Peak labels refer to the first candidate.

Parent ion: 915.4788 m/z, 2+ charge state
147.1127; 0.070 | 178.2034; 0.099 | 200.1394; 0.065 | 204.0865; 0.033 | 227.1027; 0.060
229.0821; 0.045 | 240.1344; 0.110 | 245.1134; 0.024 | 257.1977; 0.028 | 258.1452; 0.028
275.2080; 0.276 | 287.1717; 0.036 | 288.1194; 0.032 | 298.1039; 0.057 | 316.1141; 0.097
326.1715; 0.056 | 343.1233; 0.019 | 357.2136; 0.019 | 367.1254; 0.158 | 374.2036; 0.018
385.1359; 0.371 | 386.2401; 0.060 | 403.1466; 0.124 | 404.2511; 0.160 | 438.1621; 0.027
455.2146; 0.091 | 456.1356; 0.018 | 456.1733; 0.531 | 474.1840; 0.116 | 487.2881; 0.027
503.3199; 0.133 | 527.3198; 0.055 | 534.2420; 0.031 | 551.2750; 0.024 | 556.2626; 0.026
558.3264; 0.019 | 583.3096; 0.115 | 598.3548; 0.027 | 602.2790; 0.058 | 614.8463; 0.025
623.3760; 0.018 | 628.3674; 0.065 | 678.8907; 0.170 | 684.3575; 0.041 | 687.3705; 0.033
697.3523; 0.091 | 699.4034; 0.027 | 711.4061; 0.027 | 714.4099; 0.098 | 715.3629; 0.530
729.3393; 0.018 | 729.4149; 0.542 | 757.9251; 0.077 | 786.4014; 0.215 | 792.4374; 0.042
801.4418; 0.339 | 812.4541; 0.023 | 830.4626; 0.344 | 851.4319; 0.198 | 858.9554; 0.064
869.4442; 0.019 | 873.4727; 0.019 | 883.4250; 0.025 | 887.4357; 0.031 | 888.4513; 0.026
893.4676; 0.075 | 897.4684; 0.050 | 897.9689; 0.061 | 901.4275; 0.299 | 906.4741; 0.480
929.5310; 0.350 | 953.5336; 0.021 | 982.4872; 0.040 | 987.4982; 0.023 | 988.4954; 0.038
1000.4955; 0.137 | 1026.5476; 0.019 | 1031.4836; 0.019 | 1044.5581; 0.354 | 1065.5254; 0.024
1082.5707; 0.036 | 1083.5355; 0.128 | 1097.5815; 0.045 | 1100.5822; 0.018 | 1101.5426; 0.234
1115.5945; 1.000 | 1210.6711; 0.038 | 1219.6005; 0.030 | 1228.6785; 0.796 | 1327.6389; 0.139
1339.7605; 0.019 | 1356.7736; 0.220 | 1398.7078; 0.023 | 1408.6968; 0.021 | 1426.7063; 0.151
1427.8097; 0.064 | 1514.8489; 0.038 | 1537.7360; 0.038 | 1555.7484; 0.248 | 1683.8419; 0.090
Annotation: y1 +K at 147.1127; y2 +K at 275.2080; y3 +E at 404.2511; y4 +V at 503.3199; y6 +PE at 729.4149; y7 +T at 830.4626; y8 +V at 929.5310; y9 +D at 1044.5581; y10 +A at 1115.5945; y11 +I at 1228.6785; y11++ at 614.8463; y12 +K at 1356.7736; y12++ at 678.8907; y13 +A at 1427.8097; y13++ at 714.4099; y14 +S at 1514.8489; y14++ at 757.9251; y15++ +S at 801.4418; y16++ +D at 858.9554; b2 +[+42.0106]-AD at 229.0821; b3 +S at 316.1141; b4 +S at 403.1466; b5 +A at 474.1840; b6 +K at 602.2790; b7 +I at 715.3629; b8 +A at 786.4014; b9 +D at 901.4275; b10 +V at 1000.4955; b11 +T at 1101.5426; b11++ at 551.2750; b13 +PE at 1327.6389; b14 +V at 1426.7063; b15 +E at 1555.7484; b16 +K at 1683.8419; y2-H2O at 257.1977; y3-H2O at 386.2401; y6-H2O at 711.4061; y7-H2O at 812.4541; y9-H2O at 1026.5476; y10-H2O at 1097.5815; y11-H2O at 1210.6711; y15-H2O++ at 792.4374; b3-H2O at 298.1039; b4-H2O at 385.1359; b5-H2O at 456.1733; b7-H2O at 697.3523; b10-H2O at 982.4872; b11-H2O at 1083.5355; b14-H2O at 1408.6968; b15-H2O at 1537.7360; a3 at 288.1194; a7 at 687.3705; a14 at 1398.7078; parent-H2O++ at 906.4741; internal AK at 200.1394; internal PE at 227.1027; internal EK-H2O at 240.1344; internal EK at 258.1452; internal SAK at 287.1717; internal PEV at 326.1715; internal VEK at 357.2136; internal SSAK at 374.2036; internal PEVE at 455.2146; internal PEVEK at 583.3096
Match: [+42.0106]-ADSSAKIADVTPEVEKK (99%)
Mods: acetylation on the N-terminus | Mass error: +0.7 ppm | Backbone bonds with an ion: 15 of 16 | From protein: Uncharacterized protein (LOC112275815, A9SVQ5) | Protein positions: 2-18 | Observed mass: 1828.943 Da | Order taken from the database: P12-E13

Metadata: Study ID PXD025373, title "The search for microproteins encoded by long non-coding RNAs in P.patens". The analysed material came from Physcomitrium patens. Recorded for this sample: material: gametophore; extract: endogenous peptides. Was there a digestion step? No, the peptides were measured without protease treatment. Precursors were fragmented using HCD; instrument: Q Exactive HF.